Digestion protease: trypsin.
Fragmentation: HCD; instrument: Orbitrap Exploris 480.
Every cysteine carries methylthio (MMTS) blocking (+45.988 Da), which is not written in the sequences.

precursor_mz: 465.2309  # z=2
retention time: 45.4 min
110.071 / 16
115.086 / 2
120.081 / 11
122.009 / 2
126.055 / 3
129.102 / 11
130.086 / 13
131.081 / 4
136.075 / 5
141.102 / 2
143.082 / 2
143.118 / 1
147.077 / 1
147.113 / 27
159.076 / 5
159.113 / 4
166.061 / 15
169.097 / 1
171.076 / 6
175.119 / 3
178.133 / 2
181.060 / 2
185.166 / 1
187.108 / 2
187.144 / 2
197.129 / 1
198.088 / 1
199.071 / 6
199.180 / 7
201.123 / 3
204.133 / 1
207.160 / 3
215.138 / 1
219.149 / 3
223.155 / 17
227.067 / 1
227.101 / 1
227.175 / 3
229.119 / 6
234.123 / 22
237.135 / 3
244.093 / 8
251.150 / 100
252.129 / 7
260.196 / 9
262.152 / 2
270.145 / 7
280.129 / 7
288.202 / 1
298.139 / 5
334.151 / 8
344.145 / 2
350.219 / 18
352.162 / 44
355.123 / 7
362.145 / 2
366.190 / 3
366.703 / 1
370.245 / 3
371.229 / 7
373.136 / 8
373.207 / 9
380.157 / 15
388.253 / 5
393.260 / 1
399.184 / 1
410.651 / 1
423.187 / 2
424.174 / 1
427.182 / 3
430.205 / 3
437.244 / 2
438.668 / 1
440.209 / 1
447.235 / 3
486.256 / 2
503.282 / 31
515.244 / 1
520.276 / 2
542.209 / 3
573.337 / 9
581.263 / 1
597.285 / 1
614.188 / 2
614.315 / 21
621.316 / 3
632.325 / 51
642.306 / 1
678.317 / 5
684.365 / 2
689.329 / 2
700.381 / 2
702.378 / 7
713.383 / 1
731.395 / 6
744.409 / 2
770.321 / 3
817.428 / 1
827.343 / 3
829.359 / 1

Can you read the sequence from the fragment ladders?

The precursor ion at m/z 465.2309 carries charge 2+, so its neutral mass is 928.447 Da.

y ladder, starting at 19.018 for water plus a proton, read from the C-terminus:
y1 147.113: +128.095 = K
y2 260.196: +113.083 = L/I
y3 388.253: +128.057 = Q
y4 503.282: +115.029 = D
y5 632.325: +129.043 = E
y6 731.395: +99.070 = V
Last y ion to MH+: 198.06 = a gap, not read here

We read the b series from the N-terminus, starting from a proton (1.007):
b(n) 199.071: +198.064 = a gap, not read here
b(n) 298.139: +99.068 = V
b(n) 427.182: +129.043 = E
b(n) 542.209: +115.027 = D
From the last b ion up to MH+ less water: 369.23 = a gap, not read here

From these steps alone: {198.064}VEDQLK. Mass does not tell L from I, so L stands for either.

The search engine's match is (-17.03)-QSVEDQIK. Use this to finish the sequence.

198.064 = (-17.03)-QS (calculated 198.064)
The whole peptide comes to 928.450 Da, against 928.447 measured.

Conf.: confident
Assignments:
* 129.102 = y1-H2O
* 130.086 = y1-NH3
* 147.113 = y1
* 171.076 = a2
* 181.060 = b2-H2O
* 199.071 = b2
* 260.196 = y2
* 270.145 = a3
* 280.129 = b3-H2O
* 298.139 = b3
* 344.145 = int(VED)
* 355.123 = int(EDQ-H2O)
* 370.245 = y3-H2O
* 371.229 = y3-NH3
* 373.136 = int(EDQ)
* 388.253 = y3
* 399.184 = a4
* 427.182 = b4
* 486.256 = y4-NH3
* 503.282 = y4
* 542.209 = b5
* 614.315 = y5-H2O
* 632.325 = y5
* 713.383 = y6-H2O
* 731.395 = y6